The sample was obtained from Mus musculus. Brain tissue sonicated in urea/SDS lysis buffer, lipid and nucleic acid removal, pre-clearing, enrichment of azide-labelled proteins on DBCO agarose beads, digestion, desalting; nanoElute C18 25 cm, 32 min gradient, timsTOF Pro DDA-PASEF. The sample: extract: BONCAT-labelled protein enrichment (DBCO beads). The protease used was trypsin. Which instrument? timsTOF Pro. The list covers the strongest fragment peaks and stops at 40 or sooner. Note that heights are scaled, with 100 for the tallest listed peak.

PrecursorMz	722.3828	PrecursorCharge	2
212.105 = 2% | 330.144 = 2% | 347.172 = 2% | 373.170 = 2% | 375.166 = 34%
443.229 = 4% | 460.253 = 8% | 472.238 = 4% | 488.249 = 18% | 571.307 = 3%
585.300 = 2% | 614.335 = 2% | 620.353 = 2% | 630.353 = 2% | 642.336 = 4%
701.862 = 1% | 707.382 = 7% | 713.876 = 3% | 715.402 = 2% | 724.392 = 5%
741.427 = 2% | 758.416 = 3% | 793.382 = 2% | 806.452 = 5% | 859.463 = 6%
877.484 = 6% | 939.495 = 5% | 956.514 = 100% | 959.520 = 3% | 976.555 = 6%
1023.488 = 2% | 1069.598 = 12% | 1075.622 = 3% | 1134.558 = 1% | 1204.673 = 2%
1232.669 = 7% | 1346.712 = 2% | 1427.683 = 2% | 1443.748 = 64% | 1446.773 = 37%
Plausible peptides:
1. PNYIPTQQDVLR	99%
Modifications: none | Calculated mass: 1442.7518 Da | Mass error: -0.5 ppm | Share of listed intensity explained: 54% | Cleavages seen: 7 of 11 | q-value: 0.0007 | Protein: Guanine nucleotide-binding protein G(i) subunit alpha-1 (Gnai1, B2RSH2) | Location: 165-176 | Organism: Mus musculus | Order taken from the database: Q8-R12
Peak annotations: 630.353 = y5; 758.416 = y6; 859.463 = y7; 956.514 = y8; 1069.598 = y9; 1232.669 = y10; 1346.712 = y11; 212.105 = b2; 375.166 = b3; 488.249 = b4; 585.300 = b5; 939.495 = y8-NH3; 347.172 = a3; 460.253 = a4; 713.876 = prec-NH3(2+)